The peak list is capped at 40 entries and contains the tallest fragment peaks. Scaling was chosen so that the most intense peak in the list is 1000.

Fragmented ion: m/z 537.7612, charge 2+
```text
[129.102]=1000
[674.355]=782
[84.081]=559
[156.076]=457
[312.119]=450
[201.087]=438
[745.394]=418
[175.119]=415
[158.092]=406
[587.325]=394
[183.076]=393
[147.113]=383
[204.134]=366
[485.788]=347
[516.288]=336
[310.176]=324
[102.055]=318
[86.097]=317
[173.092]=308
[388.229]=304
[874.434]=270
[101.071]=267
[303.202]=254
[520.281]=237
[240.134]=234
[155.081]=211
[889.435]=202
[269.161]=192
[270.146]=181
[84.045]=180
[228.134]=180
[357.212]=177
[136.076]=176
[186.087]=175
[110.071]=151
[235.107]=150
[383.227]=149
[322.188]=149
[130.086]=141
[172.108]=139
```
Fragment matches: 674.355 (y7) | 312.119 (b3-H2O) | 201.087 (b2) | 745.394 (y8) | 175.119 (y1) | 158.092 (y1-NH3) | 587.325 (y6) | 183.076 (b2-H2O) | 516.288 (y5) | 102.055 (a1) | 173.092 (a2) | 388.229 (y4) | 874.434 (y9) | 101.071 (imm. Q) | 84.045 (imm. E-H2O)
Top candidate: EAEASAQAAAR
Probability correct: 99%
Calculated mass: 1073.5102 Da | Precursor mass error: -2.1 ppm | Intensity explained: 45% | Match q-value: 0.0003 | Measured neutral mass: 1073.508 Da

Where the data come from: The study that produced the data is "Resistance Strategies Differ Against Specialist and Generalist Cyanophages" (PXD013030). The proteins had been digested by trypsin. Spectra were acquired by HCD fragmentation; the instrument was Q Exactive.